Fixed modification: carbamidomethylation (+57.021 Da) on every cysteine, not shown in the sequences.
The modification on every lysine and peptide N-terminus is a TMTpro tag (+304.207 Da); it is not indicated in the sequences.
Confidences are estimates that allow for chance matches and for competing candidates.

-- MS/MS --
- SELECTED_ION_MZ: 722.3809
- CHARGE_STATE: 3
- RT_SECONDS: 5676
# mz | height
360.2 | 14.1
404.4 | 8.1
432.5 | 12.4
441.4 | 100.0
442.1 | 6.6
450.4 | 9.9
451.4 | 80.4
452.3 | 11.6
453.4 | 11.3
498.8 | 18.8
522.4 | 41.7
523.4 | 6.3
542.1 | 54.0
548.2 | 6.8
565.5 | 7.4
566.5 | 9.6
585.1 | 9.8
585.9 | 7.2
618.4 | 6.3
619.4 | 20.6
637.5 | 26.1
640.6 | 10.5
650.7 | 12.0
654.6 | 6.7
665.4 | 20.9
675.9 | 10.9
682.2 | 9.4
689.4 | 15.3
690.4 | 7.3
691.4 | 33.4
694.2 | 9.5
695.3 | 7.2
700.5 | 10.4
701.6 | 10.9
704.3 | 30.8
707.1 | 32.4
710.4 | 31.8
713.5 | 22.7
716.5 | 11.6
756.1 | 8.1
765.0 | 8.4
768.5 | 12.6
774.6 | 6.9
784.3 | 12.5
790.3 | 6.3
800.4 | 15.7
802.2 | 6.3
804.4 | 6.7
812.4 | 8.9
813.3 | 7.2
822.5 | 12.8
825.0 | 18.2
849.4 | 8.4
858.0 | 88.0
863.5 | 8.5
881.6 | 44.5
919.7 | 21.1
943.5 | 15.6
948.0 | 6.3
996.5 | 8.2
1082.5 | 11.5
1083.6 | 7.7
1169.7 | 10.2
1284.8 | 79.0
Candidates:
  VTIADDYSDPFDAK	secure, 99%
Mods: only the fixed ones
Elemental formula: C85[13C]14H151N17[15N]4O32
Calculated mass: 2164.1185 Da
Precursor mass error: +1.1 ppm
Share of listed intensity explained: 61%
Bond coverage: 12 of 13
Source protein: SH2 domain-containing adapter protein B (SHB, Q15464)
Residues: 240-253
Species: Homo sapiens
Residues the ladder does not order: T2-I3
Assignments:
- b1, 404.4
- y5++, 441.4
- y1, 451.4
- y1 13C, 452.3
- y2, 522.4
- y2 13C, 523.4
- b7++, 542.1
- b3, 618.4
- y3-H2O, 619.4
- y3, 637.5
- b4, 689.4
- b4 13C, 690.4
- b10++, 691.4
- precursor-H2O+++, 716.5
- b11-H2O++, 756.1
- b11++, 765.0
- y11++, 774.6
- y4, 784.3
- b5, 804.4
- b13++, 858.0
- y5-H2O, 863.5
- y5, 881.6
- b6, 919.7
- y6, 996.5
- b7, 1082.5
- b8, 1169.7
- b9, 1284.8

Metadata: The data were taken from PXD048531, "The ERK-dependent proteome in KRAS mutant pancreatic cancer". The specimen is from Homo sapiens. Sample conditions: material: cultured cells; health: pancreatic ductal adenocarcinoma (KRAS mutant); extract: total peptides (global proteome); multiplexed conditions: SCH772984 1 uM vs vehicle (DMSO), 1 h and 24 h; fraction: 16. The proteins underwent trypsin digestion. Instrument: Orbitrap Fusion Lumos; fragmentation: CID. Low-resolution MS/MS; allow 0.5 m/z on fragment masses.